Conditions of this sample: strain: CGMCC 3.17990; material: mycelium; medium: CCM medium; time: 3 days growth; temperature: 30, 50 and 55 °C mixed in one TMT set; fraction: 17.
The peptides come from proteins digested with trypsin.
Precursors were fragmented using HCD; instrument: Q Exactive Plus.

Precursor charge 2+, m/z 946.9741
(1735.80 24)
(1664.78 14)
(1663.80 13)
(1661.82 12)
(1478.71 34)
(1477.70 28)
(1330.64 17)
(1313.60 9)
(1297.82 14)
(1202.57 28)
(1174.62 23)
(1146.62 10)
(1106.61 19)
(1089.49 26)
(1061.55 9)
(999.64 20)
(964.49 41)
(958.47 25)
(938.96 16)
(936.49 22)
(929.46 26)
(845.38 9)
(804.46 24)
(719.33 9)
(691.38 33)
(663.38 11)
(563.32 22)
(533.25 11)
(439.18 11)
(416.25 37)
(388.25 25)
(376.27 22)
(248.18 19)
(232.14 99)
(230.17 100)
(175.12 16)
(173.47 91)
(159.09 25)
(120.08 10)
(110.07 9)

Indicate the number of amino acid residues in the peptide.
12 residues in total.

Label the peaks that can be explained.
175.12 y1 | 232.14 y2 | 533.25 y4 | 719.33 y5 | 929.46 y7 | 1089.49 y8 | 1202.57 y9 | 1330.64 y10 | 1477.70 y11 | 416.25 b1 | 563.32 b2 | 691.38 b3 | 804.46 b4 | 964.49 b5 | 1061.55 b6 | 1174.62 b7 | 1661.82 b10 | 1313.60 y10-NH3 | 388.25 a1 | 663.38 a3 | 936.49 a5 | 1146.62 a7 | 120.08 F immonium | 159.09 W immonium | 230.17 tag ion | 1478.71 y11 13C

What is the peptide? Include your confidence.
(tmt)-WFQLC(cam)PLWWDGR, 99%

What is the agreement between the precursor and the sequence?
Theoretical m/z = 946.9770, thus error = -3.1 ppm.

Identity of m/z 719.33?
Identity of m/z 719.33: y5 - the last 5 residues (WWDGR), charge 1+.

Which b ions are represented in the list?
b1, b2, b3, b4, b5, b6, b7 and b10.